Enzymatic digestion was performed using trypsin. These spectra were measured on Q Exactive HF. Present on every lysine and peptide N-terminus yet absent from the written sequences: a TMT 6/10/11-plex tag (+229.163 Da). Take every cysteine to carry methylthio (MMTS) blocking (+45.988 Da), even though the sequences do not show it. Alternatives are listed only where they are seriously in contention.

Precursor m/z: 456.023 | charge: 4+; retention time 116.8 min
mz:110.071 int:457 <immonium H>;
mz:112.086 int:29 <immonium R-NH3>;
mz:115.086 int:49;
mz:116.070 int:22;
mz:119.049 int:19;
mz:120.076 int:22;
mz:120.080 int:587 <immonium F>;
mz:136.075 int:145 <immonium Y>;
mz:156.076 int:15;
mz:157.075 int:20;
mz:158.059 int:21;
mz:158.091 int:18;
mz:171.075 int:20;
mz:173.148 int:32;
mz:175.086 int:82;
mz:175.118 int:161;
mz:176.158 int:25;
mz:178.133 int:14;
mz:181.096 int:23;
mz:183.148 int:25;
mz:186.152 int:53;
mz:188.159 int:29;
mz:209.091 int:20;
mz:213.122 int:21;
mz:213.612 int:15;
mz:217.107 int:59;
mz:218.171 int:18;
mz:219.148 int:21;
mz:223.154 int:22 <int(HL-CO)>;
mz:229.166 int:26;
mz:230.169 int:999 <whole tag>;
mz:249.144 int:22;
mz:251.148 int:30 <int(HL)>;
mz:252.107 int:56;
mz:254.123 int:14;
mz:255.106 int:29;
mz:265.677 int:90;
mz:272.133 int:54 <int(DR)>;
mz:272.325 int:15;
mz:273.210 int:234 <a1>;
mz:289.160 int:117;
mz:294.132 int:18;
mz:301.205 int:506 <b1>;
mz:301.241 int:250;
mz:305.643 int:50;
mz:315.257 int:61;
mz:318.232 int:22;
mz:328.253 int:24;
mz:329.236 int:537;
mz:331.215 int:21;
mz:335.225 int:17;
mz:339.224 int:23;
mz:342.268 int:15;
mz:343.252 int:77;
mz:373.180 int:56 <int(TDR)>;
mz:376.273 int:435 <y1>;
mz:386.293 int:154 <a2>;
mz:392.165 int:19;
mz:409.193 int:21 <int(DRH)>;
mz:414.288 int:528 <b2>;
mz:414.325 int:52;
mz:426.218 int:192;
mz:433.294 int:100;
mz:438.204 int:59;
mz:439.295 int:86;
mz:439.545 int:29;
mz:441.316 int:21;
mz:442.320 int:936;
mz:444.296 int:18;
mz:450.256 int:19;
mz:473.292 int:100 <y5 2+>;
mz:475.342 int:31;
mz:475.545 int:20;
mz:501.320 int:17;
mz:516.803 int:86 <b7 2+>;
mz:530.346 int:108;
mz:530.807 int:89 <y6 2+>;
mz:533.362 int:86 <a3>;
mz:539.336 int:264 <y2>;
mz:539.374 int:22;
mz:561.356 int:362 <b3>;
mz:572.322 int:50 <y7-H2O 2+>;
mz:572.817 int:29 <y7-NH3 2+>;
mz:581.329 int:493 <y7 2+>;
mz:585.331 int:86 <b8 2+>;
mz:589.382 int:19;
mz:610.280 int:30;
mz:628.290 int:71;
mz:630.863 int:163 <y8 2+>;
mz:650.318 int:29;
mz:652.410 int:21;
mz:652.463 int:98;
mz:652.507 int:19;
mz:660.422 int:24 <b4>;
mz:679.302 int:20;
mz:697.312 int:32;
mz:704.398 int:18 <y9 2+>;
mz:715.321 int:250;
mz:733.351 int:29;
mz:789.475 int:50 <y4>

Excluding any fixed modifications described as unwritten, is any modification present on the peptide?
No, none.

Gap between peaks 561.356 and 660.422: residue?
They sit 99.066 apart, and that matches valine (V) (residue mass 99.068).

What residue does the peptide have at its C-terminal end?
The residue is lysine (K).

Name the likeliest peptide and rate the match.
AIFVTDRHLYK 0.99

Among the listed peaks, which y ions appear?
y1, y2, y4, y5, y6, y7, y8 and y9.

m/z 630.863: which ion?
Peak at m/z 630.863, assigned y8 2+: the last 8 residues (VTDRHLYK), charge 2+.